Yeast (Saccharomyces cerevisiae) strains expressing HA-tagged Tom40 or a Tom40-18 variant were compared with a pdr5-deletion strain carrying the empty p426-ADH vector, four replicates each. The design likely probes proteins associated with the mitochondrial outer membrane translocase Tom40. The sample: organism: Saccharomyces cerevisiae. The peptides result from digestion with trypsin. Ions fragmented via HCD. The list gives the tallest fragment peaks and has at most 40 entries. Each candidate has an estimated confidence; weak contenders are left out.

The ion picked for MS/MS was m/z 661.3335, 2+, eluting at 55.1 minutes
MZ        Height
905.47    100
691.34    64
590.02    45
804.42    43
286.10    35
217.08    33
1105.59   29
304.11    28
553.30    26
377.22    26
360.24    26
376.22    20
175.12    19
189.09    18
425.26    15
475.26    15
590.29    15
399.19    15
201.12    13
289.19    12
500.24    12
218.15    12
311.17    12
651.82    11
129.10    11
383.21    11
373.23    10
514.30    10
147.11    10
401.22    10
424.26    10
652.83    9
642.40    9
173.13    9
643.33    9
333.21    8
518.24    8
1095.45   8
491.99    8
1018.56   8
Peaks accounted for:
| m/z | ion |
|---|---|
| 175.12 | y1 |
| 360.24 | y3 |
| 475.26 | y4 |
| 590.29 | y5 |
| 691.34 | y6 |
| 804.42 | y7 |
| 905.47 | y8 |
| 1018.56 | y9 |
| 1105.59 | y10 |
| 553.30 | y10 2+ |
| 217.08 | b2 |
| 304.11 | b3 |
| 286.10 | b3-H2O |
| 399.19 | b4-H2O |
| 189.09 | a2 |
| 652.83 | precursor-NH3 2+ |
| 173.13 | internal-SI-CO |
| 201.12 | internal-SI |
Best match: SESITITN[+0.9840]DKGR, very high, 99%
Modifications: deamidation on N8
Formula: C53H92N16O23
Share of listed intensity explained: 64%
Neutral mass: 1320.652 Da
Order taken from the database: S1-E2, K10-G11